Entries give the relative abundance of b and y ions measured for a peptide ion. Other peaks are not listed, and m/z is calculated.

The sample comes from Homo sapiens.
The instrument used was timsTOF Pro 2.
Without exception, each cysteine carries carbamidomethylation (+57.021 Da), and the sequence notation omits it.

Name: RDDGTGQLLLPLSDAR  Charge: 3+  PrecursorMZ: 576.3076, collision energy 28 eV
- 246.156 (409) y2,
- 329.680 (455) y6^2+,
- 365.659 (447) b7^2+,
- 422.201 (1000) b8^2+,
- 444.184 (174) b4,
- 448.215 (197) y4,
- 545.231 (189) b5,
- 561.299 (379) y5,
- 602.253 (205) b6,
- 658.352 (621) y6,
- 730.311 (356) b7,
- 771.436 (568) y7,
- 843.396 (432) b8,
- 884.520 (417) y8,
- 956.480 (553) b9,
- 997.604 (242) y9,
- 1069.564 (250) b10

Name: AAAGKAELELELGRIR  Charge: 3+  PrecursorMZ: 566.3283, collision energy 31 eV
- 307.708 (295) y5^2+,
- 372.230 (453) y6^2+,
- 399.235 (442) b5,
- 428.772 (705) y7^2+,
- 470.272 (116) b6,
- 493.293 (295) y8^2+,
- 501.326 (526) y4,
- 549.835 (631) y9^2+,
- 599.315 (116) b7,
- 614.356 (389) y10^2+,
- 614.410 (621) y5,
- 649.875 (1000) y11^2+,
- 712.399 (547) b8,
- 713.922 (211) y12^2+,
- 742.433 (558) y13^2+,
- 743.452 (232) y6,
- 777.952 (853) y14^2+,
- 813.470 (232) y15^2+,
- 841.441 (105) b9,
- 1083.568 (463) b11,
- 1196.652 (274) b12

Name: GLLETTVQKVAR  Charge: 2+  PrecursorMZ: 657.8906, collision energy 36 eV
- 246.156 (301) y2,
- 284.197 (577) b3,
- 345.224 (683) y3,
- 413.239 (406) b4,
- 473.319 (382) y4,
- 514.287 (211) b5,
- 601.378 (1000) y5,
- 615.335 (81) b6,
- 700.446 (813) y6,
- 714.403 (81) b7,
- 801.494 (772) y7,
- 842.462 (195) b8,
- 902.542 (480) y8,
- 1031.584 (618) y9,
- 1069.625 (187) b10,
- 1144.668 (179) y10

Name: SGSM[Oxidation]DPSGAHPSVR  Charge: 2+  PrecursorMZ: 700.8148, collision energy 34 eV
- 458.272 (1000) y4,
- 494.155 (853) b5,
- 595.331 (721) y5,
- 907.474 (368) y9,
- 1022.501 (809) y10

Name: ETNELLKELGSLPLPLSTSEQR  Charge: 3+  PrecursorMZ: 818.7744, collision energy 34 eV
- 459.238 (1000) y8^2+,
- 474.183 (67) b4,
- 519.252 (73) y4,
- 564.301 (232) b10^2+,
- 564.306 (610) y10^2+,
- 587.267 (451) b5,
- 607.817 (67) b11^2+,
- 620.300 (262) y5,
- 620.848 (134) y11^2+,
- 664.364 (226) y12^2+,
- 700.351 (451) b6,
- 707.332 (165) y6,
- 712.885 (335) b13^2+,
- 749.417 (250) y14^2+,
- 769.427 (512) b14^2+,
- 817.954 (73) b15^2+,
- 820.416 (67) y7,
- 828.446 (134) b7,
- 917.469 (348) y8,
- 934.528 (305) y17^2+,
- 957.489 (67) b8,
- 1030.553 (128) y9,
- 1070.573 (146) b9,
- 1127.594 (652) b10,
- 1127.605 (427) y10,
- 1214.626 (268) b11,
- 1327.710 (165) b12,
- 1327.722 (317) y12,
- 1384.743 (250) y13,
- 1537.847 (128) b14

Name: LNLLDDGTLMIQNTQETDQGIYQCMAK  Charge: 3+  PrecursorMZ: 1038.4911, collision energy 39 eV
- 349.190 (790) y3,
- 454.302 (271) b4,
- 509.221 (457) y4,
- 569.329 (123) b5,
- 607.271 (321) y10^2+,
- 955.509 (296) b9,
- 957.920 (296) y16^2+,
- 1014.462 (617) y17^2+,
- 1086.550 (161) b10,
- 1098.507 (457) y9,
- 1199.634 (136) b11,
- 1327.693 (1000) b12,
- 1443.624 (123) y12

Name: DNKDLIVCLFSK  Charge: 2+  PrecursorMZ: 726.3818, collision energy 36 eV
- 234.145 (344) y2,
- 358.172 (867) b3,
- 381.213 (778) y3,
- 473.199 (544) b4,
- 494.297 (378) y4,
- 586.283 (600) b5,
- 654.328 (622) y5,
- 699.367 (678) b6,
- 753.396 (1000) y6,
- 798.436 (122) b7,
- 866.480 (611) y7,
- 958.466 (122) b8,
- 979.565 (611) y8,
- 1071.550 (600) b9,
- 1094.591 (800) y9,
- 1222.686 (111) y10

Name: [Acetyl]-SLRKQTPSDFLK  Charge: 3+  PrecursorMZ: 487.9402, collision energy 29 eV
- 328.198 (931) b5^2+,
- 353.692 (750) y6^2+,
- 399.235 (389) b3,
- 404.216 (1000) y7^2+,
- 407.265 (778) y3,
- 522.292 (139) y4,
- 527.330 (153) b4,
- 528.278 (181) b9^2+,
- 532.293 (556) y9^2+,
- 601.812 (556) b10^2+,
- 609.324 (347) y5,
- 655.389 (319) b5,
- 658.354 (319) b11^2+,
- 666.885 (153) y11^2+,
- 706.377 (486) y6,
- 807.425 (528) y7,
- 1055.548 (694) b9

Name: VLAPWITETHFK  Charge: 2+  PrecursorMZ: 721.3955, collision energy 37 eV
- 532.288 (762) y4,
- 762.378 (714) y6,
- 875.462 (262) y7,
- 1011.551 (548) b9,
- 1158.594 (1000) y9

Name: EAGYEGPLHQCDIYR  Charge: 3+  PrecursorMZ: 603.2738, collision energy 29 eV
- 421.172 (382) b4,
- 451.266 (647) y3,
- 496.224 (838) y7^2+,
- 552.766 (735) y8^2+,
- 566.293 (206) y4,
- 601.293 (559) y9^2+,
- 629.804 (824) y10^2+,
- 694.325 (397) y11^2+,
- 726.324 (382) y5,
- 775.856 (147) y12^2+,
- 804.367 (323) y13^2+,
- 839.886 (1000) y14^2+,
- 854.383 (147) y6,
- 991.441 (676) y7,
- 1258.600 (147) y10